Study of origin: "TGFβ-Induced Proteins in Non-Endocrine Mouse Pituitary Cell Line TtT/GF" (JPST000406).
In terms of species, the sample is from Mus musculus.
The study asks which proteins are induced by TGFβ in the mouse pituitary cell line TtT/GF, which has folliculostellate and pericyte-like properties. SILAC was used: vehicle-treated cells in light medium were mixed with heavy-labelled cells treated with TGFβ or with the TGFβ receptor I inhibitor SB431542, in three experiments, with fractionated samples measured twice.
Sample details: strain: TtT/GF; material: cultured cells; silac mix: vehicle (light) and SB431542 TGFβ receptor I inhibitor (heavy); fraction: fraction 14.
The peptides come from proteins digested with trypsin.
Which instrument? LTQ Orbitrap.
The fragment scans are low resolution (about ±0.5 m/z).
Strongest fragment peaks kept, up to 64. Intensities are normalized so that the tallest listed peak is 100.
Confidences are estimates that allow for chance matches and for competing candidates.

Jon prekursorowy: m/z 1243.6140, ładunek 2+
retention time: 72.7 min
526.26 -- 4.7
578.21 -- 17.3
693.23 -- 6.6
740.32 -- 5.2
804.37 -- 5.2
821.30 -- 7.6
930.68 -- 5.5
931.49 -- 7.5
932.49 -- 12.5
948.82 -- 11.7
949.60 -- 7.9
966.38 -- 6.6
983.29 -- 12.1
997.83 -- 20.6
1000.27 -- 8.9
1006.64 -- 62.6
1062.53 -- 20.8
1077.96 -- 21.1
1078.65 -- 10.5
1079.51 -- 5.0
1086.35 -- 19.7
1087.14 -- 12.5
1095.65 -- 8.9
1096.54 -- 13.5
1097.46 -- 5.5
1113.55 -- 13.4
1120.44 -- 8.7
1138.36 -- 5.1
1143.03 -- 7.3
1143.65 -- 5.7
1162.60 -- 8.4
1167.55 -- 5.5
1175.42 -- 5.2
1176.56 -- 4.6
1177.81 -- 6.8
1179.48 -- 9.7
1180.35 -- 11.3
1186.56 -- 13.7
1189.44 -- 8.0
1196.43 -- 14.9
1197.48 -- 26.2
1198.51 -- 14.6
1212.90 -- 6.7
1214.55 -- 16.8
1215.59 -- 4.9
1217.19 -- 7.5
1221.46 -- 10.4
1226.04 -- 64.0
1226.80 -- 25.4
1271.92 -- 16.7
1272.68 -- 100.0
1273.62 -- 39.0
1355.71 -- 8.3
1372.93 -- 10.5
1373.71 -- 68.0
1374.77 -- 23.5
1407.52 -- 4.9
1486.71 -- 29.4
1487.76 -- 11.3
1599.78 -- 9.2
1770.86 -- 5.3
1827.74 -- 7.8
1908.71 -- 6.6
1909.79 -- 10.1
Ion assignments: 578.21 = y4 | 693.23 = y5 | 804.37 = y6-NH3 | 821.30 = y6 | 931.49 = y7-H2O | 932.49 = y7-NH3 | 983.29 = b10-NH3 | 1006.64 = y18++ | 1062.53 = y8 | 1096.54 = b11-NH3 | 1097.46 = b11-NH3 isotope | 1113.55 = b11 | 1143.03 = y20++ | 1167.55 = b21++ | 1186.56 = a12 or y21++ | 1197.48 = b12-NH3 | 1198.51 = b12-NH3 isotope | 1214.55 = b12 | 1215.59 = b12 isotope | 1272.68 = y10 | 1273.62 = y10 isotope | 1355.71 = y11-H2O | 1373.71 = y11 | 1374.77 = y11 isotope | 1486.71 = y12 | 1487.76 = y12 isotope | 1599.78 = y13 | 1770.86 = y15
Peptide call: NSLC[Carbamidomethyl]PSGGNILTPLLQQDC[Carbamidomethyl]HQK[Label:13C(6)]
ID confidence: 99%
Chemical formula: C97[13C]6H170N32O35S2 | Explained intensity: 58% | Cleavages seen: 12 of 21 | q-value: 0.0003 | Taxon: Mus musculus | Measured neutral mass: 2485.213 Da | Order not fixed by the main ion series: N1-S2, L3-C4, P5-G7, G8-N9, P13-L14, L15-Q16, C19-Q21